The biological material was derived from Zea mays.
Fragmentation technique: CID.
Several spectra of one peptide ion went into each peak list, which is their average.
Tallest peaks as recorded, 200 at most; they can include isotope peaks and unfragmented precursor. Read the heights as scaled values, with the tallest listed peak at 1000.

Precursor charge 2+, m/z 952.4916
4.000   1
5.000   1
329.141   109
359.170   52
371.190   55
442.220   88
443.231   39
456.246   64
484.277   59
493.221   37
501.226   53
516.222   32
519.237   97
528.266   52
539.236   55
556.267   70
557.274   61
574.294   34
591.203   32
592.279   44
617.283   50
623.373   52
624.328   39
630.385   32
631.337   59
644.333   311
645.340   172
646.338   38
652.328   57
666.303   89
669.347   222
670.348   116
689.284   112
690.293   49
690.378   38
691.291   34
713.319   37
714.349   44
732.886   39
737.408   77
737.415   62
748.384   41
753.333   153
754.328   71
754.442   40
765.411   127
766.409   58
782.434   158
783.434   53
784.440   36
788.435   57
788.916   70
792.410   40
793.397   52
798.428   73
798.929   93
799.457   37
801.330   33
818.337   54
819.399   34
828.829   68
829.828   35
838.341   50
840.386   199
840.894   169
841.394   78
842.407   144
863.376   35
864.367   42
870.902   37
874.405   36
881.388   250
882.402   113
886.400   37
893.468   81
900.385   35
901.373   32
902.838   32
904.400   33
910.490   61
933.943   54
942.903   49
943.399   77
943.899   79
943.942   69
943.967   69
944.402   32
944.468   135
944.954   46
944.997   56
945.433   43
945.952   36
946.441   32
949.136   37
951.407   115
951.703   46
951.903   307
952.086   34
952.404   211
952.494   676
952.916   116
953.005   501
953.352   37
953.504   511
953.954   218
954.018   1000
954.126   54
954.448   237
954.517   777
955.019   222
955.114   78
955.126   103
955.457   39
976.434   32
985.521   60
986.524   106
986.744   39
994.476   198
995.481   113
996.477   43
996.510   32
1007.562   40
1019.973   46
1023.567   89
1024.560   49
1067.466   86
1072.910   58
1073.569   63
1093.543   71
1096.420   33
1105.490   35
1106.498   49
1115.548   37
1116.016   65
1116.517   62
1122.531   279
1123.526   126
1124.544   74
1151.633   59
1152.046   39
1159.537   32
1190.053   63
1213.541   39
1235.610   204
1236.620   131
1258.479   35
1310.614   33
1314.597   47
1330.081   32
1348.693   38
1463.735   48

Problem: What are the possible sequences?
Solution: {"DNVLNLLQIQSFEDQK": "99%"}

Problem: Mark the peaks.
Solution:
329.14 b3
442.22 b4
443.23 b4 13C
501.23 y4-H2O
519.24 y4
528.27 a5
539.24 b5-NH3
556.27 b5
652.33 b6-NH3
666.30 y5
669.35 b6
670.35 b6 13C
753.33 y6
754.33 y6 13C
754.44 a7
765.41 b7-NH3
766.41 b7-NH3 13C
782.43 b7
783.43 b7 13C
784.44 b7 13C2
863.38 y7-H2O
864.37 y7-NH3
881.39 y7
882.40 y7 13C
893.47 b8-NH3
910.49 b8
943.97 precursor-NH3^2+
944.47 precursor-NH3^2+ 13C
944.95 precursor-NH3^2+ 13C2
952.49 precursor^2+
953.01 precursor^2+ 13C
953.50 precursor^2+ 13C2
954.02 precursor^2+ 13C3
994.48 y8
995.48 y8 13C
996.48 y8 13C2
1023.57 b9
1024.56 b9 13C
1105.49 y9-NH3
1122.53 y9
1123.53 y9 13C
1124.54 y9 13C2
1151.63 b10
1235.61 y10
1236.62 y10 13C
1348.69 y11

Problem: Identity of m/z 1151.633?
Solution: The identity of the m/z 1151.633 peak is b10: the first 10 residues (DNVLNLLQIQ), charge 1+.

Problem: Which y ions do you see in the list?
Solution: y4, y5, y6, y7, y8, y9, y10 and y11.

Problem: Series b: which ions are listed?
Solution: b3, b4, b5, b6, b7, b8, b9 and b10.